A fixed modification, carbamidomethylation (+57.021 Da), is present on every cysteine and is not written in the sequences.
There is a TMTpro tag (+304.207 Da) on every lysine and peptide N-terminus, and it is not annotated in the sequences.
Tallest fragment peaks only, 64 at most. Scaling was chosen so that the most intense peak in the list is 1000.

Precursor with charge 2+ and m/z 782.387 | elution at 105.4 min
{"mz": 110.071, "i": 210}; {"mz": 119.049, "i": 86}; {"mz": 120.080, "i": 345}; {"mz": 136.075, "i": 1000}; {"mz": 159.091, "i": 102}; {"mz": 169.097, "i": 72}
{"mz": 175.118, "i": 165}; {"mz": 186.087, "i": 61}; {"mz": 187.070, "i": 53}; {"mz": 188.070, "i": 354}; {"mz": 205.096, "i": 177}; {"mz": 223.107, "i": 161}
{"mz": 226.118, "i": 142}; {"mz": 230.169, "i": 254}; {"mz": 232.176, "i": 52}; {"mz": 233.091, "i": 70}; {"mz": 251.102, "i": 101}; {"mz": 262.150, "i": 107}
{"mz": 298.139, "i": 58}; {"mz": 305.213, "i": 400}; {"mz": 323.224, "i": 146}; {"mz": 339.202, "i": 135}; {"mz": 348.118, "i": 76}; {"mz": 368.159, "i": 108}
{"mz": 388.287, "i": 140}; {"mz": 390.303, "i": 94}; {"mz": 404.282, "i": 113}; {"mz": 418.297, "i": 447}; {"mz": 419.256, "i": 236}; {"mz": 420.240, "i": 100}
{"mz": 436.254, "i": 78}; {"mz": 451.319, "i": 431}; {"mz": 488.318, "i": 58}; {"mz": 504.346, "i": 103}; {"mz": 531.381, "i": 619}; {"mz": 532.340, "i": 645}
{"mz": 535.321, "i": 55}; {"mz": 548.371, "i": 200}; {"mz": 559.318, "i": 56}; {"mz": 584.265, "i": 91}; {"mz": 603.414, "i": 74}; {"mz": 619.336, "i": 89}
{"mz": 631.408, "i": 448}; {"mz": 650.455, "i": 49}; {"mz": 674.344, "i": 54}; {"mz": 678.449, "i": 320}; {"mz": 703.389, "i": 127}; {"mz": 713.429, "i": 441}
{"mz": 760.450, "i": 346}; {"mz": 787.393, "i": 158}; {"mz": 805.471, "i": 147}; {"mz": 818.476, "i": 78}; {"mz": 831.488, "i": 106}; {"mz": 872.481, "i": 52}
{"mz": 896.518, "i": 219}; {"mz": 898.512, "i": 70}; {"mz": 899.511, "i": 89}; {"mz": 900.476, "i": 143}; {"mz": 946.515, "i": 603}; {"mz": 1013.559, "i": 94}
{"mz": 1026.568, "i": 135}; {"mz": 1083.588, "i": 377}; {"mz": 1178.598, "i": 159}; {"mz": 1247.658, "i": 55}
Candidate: NLVEADYSYW (very strong)
Modified residues: only the fixed ones
Intensity explained: 37%
Bonds covered: 8 of 9
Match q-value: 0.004
Specificity: one end was not made by the enzyme
Labelled peaks: imm. Y at 136.08, imm. W at 159.09, y1 at 205.10, cleaved tag at 305.21, y2 at 368.16, b1 at 419.26, a2 at 504.35, b2 at 532.34, a3 at 603.41, b3 at 631.41, b4 at 760.45, b5 at 831.49, b6 at 946.52, b8-H2O at 1178.60

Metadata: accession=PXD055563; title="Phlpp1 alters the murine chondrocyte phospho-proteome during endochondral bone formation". The biological material was derived from Mus musculus. The sample: material: chondrocytes; extract: total protein (unenriched); fraction: 11. Proteins were digested with trypsin. The peptides were measured on Orbitrap Fusion Lumos.